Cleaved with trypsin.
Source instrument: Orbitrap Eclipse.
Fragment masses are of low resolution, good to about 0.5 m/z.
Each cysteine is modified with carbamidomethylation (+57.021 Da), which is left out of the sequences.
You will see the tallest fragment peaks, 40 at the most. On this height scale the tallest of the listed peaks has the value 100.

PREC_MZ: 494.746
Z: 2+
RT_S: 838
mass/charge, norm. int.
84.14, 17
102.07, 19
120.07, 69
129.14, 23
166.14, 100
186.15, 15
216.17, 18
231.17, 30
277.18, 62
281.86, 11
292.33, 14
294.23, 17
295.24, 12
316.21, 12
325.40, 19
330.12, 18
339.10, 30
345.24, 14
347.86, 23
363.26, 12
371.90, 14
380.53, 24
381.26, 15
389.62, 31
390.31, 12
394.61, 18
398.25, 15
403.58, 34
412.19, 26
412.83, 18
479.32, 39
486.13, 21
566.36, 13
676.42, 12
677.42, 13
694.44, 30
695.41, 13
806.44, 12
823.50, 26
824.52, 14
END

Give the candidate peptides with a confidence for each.
GKHGVSQEF, almost certain

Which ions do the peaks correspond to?
immonium F = 120.07, y1 = 166.14, b2 = 186.15, y2-18 = 277.18, b7(2+) = 347.86, b4-17 = 363.26, b5 = 479.32, b6 = 566.36, b7-18 = 676.42, b7-17 = 677.42, b7 = 694.44, b7 iso1 = 695.41, b8-17 = 806.44, b8 = 823.50, b8 iso1 = 824.52

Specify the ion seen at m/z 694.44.
You are looking at b7 at m/z 694.44, which corresponds to the first 7 residues (GKHGVSQ), charge 1+.